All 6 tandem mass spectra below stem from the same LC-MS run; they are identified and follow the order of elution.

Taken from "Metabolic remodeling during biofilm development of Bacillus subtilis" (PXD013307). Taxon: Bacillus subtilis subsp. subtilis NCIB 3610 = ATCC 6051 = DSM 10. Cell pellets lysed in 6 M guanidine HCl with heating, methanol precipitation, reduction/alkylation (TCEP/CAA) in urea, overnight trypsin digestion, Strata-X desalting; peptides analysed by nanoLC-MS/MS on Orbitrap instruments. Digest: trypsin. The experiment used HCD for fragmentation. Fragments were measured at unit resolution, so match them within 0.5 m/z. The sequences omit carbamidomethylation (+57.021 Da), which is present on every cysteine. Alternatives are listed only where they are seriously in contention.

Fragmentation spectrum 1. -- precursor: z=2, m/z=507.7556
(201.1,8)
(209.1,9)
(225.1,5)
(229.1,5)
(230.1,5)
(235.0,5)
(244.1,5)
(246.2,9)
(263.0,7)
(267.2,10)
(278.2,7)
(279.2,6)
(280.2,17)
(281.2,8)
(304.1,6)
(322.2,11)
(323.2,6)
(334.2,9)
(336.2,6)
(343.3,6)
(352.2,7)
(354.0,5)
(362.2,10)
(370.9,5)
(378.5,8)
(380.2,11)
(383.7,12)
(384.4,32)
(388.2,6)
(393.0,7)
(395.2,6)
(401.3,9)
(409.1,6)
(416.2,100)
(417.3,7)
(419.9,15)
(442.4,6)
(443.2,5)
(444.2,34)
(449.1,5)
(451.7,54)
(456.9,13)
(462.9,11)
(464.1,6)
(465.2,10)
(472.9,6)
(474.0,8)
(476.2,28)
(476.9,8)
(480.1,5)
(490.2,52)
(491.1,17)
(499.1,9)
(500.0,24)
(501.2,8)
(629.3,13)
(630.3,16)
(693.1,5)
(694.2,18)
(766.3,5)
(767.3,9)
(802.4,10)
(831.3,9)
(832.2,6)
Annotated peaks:
322.2 b3
Top hit: IAHEM(+15.99)IER
Assignment confidence: strong
Precursor mass error: +0.2 ppm
Bond coverage: 1 of 7
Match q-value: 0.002
From protein: Bifunctional protein PyrR (pyrR, P39765)
Residues: 20-27
Order not fixed by the main ion series: I1-H3, E4-R8

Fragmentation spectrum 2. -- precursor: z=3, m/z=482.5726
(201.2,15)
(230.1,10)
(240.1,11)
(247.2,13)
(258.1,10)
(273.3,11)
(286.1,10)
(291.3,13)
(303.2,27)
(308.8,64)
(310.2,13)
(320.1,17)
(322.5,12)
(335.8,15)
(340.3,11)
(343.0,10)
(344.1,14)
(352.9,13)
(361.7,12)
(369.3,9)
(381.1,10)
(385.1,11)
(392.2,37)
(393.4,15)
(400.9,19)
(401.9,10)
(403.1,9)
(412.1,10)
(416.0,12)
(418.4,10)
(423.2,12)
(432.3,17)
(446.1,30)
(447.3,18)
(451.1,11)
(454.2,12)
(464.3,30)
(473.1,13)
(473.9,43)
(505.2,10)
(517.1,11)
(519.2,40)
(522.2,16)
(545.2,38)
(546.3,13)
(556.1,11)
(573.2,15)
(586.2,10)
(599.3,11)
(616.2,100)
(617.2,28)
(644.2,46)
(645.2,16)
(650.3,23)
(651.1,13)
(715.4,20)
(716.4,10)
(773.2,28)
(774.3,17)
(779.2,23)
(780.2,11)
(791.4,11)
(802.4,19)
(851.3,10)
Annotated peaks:
273.3 b5²⁺
303.2 y2
308.8 y5²⁺ or b3
416.0 b7²⁺
432.3 y3
446.1 b4
451.1 y7²⁺
464.3 b8²⁺
519.2 y4
545.2 b5
546.3 b5+i
616.2 y5
617.2 y5+i
644.2 b6
645.2 b6+i
802.4 y6
Top hit: NGHHVVWPSEQR
Assignment confidence: very strong
Precursor mass error: -0.0 ppm
Bond coverage: 7 of 11
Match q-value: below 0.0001
From protein: Acetoin utilization protein AcuB (acuB, P39066)
Residues: 200-211
Order not fixed by the main ion series: N1-H4, Q11-R12

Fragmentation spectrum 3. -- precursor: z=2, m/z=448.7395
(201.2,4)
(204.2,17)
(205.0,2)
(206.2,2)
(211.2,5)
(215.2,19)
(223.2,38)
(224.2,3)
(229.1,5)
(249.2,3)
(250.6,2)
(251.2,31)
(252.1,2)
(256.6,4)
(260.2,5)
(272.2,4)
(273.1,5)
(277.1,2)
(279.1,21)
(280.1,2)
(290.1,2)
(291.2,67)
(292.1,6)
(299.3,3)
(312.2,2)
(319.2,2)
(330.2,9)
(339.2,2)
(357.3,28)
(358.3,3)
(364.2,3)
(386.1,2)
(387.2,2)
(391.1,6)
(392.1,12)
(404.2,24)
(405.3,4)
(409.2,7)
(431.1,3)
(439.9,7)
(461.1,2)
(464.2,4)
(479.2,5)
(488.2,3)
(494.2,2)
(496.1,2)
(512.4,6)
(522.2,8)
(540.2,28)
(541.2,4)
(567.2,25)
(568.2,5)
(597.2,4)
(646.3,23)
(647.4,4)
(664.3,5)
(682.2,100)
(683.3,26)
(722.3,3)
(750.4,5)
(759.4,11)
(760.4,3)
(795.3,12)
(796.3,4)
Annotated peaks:
204.2 y2
215.2 b2
273.1 y3-H2O
291.2 y3
312.2 b3-H2O
330.2 b3
386.1 y4-H2O
404.2 y4
405.3 y4+i
567.2 y5
568.2 y5+i
664.3 y6-H2O
682.2 y6
683.3 y6+i
750.4 b7
795.3 y7
796.3 y7+i
Top hit: TLDYISGK
Assignment confidence: very strong
Precursor mass error: -0.7 ppm
Bond coverage: 7 of 7
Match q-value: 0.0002
From protein: Phosphate import ATP-binding protein PstB 1 (pstB1, P46342)
Residues: 251-258
Order not fixed by the main ion series: none

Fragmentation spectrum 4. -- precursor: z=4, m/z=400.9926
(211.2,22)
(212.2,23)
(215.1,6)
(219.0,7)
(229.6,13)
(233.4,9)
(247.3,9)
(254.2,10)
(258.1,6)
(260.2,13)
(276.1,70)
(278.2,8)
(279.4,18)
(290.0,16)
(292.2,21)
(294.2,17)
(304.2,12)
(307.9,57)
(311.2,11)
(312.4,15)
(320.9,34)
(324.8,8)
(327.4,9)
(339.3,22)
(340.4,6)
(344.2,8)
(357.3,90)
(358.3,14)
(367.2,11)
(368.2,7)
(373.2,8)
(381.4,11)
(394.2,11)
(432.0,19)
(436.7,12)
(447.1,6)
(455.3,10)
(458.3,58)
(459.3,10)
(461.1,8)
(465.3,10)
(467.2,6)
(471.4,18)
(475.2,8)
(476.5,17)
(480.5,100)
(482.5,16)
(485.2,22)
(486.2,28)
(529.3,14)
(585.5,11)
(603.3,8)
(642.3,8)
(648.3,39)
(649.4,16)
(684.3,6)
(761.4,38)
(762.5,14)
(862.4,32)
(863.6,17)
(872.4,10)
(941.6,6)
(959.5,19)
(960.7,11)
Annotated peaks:
260.2 y2
276.1 a3
304.2 b3
324.8 y5²⁺
357.3 y3
358.3 y3+i
381.4 y6²⁺
432.0 y7²⁺
467.2 y4-H2O
480.5 y8²⁺
485.2 y4
529.3 b5
585.5 y10²⁺
642.3 b6
648.3 y5
761.4 y6
762.5 y6+i
862.4 y7
863.6 y7+i
941.6 y8-H2O
959.5 y8
960.7 y8+i
Top hit: GVM(+15.99)KPIPTLYKPLK
Assignment confidence: very strong
Precursor mass error: -0.6 ppm
Bond coverage: 10 of 13
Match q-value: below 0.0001
From protein: Chorismate synthase (aroC, P31104)
Residues: 310-323
Order not fixed by the main ion series: G1-M3, L13-K14

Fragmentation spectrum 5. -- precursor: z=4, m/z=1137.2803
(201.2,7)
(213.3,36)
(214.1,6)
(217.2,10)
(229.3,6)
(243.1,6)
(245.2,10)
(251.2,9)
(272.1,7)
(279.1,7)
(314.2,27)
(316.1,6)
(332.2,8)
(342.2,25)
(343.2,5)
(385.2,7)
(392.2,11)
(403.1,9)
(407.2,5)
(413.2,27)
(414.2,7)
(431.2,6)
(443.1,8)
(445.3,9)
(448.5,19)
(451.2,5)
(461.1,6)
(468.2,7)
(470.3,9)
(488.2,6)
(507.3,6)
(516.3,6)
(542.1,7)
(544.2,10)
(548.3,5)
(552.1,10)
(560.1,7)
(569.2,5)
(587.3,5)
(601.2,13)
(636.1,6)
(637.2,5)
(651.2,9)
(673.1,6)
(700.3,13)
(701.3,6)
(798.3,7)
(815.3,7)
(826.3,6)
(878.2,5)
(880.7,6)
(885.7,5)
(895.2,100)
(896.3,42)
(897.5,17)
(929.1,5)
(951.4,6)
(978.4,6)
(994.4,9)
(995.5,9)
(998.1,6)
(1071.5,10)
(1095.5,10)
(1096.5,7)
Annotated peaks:
213.3 b2
314.2 a3
342.2 b3
385.2 a4
392.2 y3
413.2 b4
414.2 b4+i
448.5 y7²⁺
544.2 b5
548.3 y9²⁺
552.1 y4
601.2 b6
651.2 y5
700.3 b7
701.3 b7+i
798.3 y6
815.3 b8
895.2 y7
896.3 y7+i
978.4 b9
994.4 y8
1095.5 y9
1096.5 y9+i
Top hit: VLEAMGVDYIDESEVLTPADEEFHLNKNEYTVPFVCGCR
Assignment confidence: strong
Precursor mass error: +2.3 ppm
Bond coverage: 15 of 38
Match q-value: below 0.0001
From protein: Pyridoxal 5'-phosphate synthase subunit PdxS (pdxS, P37527)
Residues: 92-130
Order not fixed by the main ion series: V1-L2, I10-Y30, G37-R39

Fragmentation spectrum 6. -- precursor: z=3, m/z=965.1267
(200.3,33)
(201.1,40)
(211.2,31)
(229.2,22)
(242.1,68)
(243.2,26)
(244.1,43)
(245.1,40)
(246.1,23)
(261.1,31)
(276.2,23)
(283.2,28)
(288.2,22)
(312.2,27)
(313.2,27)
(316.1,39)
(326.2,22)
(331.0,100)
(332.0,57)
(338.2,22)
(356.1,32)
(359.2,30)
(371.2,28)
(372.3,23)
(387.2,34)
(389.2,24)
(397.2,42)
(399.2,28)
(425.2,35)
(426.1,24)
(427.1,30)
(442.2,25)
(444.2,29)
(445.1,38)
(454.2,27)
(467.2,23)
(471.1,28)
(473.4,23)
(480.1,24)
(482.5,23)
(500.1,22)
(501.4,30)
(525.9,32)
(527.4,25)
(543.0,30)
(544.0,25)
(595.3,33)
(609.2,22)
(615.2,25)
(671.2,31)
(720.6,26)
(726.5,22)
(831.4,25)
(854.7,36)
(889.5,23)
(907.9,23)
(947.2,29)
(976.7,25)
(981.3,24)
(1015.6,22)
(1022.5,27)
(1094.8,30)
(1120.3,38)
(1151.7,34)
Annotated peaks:
312.2 y2
316.1 b3
425.2 y3
427.1 b4-H2O or y7²⁺
445.1 b4
595.3 y5
907.9 y15²⁺
1151.7 y20²⁺
Top hit: ADEEFGAMEVSDILEYLQEEAVLHR
Assignment confidence: strong
Precursor mass error: +3.3 ppm
Bond coverage: 7 of 24
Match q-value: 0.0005
From protein: Uncharacterized ATP-dependent helicase YprA (yprA, P50830)
Residues: 447-471
Order not fixed by the main ion series: A1-E3, G6-V10, S11-E20, A21-V22, H24-R25